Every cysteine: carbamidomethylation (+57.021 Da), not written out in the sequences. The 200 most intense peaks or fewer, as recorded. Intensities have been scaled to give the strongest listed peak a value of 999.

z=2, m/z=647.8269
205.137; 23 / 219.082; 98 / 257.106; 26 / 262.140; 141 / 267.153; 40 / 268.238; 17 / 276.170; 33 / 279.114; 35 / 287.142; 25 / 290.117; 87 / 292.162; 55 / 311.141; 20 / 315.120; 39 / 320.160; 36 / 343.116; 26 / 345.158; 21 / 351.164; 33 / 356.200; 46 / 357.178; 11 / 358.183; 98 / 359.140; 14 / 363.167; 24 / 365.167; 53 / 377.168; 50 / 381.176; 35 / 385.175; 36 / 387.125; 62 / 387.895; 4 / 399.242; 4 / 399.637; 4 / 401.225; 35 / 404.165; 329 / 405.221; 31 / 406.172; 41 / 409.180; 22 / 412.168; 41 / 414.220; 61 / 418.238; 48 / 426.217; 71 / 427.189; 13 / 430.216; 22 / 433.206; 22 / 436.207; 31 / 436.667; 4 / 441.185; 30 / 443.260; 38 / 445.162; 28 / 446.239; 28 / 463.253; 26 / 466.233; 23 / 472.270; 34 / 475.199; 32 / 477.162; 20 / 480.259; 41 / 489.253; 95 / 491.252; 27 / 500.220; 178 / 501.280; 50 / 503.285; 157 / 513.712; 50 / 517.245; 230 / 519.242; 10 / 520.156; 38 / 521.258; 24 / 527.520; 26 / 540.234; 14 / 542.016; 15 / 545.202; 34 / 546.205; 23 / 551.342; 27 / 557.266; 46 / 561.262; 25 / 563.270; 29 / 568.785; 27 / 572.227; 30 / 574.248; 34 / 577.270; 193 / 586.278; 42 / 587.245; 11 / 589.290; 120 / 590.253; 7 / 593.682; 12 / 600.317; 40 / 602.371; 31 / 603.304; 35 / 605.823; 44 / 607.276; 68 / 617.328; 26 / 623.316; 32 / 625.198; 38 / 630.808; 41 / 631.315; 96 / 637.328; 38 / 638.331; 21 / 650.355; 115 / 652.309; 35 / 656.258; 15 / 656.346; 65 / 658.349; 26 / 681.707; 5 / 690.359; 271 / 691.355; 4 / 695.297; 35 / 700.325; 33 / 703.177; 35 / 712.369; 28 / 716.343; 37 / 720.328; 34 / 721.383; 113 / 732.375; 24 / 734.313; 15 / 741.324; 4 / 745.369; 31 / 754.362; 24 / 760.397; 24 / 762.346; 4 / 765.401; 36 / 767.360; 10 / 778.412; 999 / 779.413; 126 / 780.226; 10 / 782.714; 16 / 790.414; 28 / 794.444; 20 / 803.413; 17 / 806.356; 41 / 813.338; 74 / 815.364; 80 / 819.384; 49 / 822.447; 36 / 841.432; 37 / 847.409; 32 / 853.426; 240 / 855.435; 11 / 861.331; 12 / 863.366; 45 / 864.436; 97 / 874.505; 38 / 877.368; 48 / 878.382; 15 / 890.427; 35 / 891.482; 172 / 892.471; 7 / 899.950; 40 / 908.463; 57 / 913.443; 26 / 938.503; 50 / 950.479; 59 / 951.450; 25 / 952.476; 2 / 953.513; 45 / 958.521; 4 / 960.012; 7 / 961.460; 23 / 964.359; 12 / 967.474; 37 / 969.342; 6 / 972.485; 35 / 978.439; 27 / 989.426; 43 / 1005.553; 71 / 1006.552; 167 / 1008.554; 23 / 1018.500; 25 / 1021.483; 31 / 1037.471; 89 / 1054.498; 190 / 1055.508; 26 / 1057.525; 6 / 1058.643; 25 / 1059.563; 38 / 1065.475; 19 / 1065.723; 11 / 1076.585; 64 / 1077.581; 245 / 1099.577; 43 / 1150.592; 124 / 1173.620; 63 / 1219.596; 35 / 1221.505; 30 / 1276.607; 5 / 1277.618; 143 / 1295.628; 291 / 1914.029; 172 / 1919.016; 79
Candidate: SMANIGAFVAADK
Reliability: confident
Lower-ranked matches: nothing close
Mods: none; Formula: C56H91N15O18S; Error: +0.4 ppm; Cleavages seen: 8 of 12; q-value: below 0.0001; Measured neutral mass: 1293.639 Da
Fragment ions: b2 (219.082), y2 (262.140), b3 (290.117), int VAAD (357.178), b4 (404.165), int MANI (430.216), a5 (489.253), b5-NH3 (500.220), y5 (503.285), b5 (517.245), y6 (650.355), y7 (721.383), y8-H2O (760.397), y8 (778.412), y8 M+1 (779.413), y9 (891.482), y10 (1005.553), y11-NH3 (1059.563), y11 (1076.585)
Probably mixed in: EISNYIDWTR/2 at m/z 648.81, with y2 (276.170), b5 (607.276), y5 (690.359), y6 (853.426), y7 (967.474), y8 (1054.498)

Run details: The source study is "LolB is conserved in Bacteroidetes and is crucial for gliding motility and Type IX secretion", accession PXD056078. Source organism: Flavobacterium johnsoniae. Digestion: trypsin. Acquisition was done on timsTOF Pro.